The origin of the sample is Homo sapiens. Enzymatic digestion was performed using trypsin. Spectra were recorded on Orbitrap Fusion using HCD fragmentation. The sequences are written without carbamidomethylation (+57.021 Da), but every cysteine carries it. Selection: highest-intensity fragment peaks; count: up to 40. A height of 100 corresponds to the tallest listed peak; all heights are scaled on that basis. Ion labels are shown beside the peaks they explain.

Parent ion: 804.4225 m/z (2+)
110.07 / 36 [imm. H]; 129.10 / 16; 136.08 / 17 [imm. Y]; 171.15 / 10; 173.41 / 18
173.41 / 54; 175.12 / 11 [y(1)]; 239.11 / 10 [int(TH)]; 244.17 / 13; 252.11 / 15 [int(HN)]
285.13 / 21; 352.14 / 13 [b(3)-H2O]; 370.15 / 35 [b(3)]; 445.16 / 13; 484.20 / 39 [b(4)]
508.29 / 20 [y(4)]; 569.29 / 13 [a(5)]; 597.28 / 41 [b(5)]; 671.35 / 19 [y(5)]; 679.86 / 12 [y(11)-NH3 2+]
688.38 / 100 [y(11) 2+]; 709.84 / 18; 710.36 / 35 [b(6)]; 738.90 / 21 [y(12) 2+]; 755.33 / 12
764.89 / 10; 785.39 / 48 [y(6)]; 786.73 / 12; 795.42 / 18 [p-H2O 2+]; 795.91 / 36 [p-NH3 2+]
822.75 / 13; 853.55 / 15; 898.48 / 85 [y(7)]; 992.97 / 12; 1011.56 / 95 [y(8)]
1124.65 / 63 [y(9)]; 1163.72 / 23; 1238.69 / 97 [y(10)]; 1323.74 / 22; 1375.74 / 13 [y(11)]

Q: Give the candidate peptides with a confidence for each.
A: MTHNLLLNYGLYR, probability 0.99

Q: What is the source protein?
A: Histone deacetylase 1 (HDAC1, Q13547), residues 37 to 49 (not unique: other genes encoding it, 1).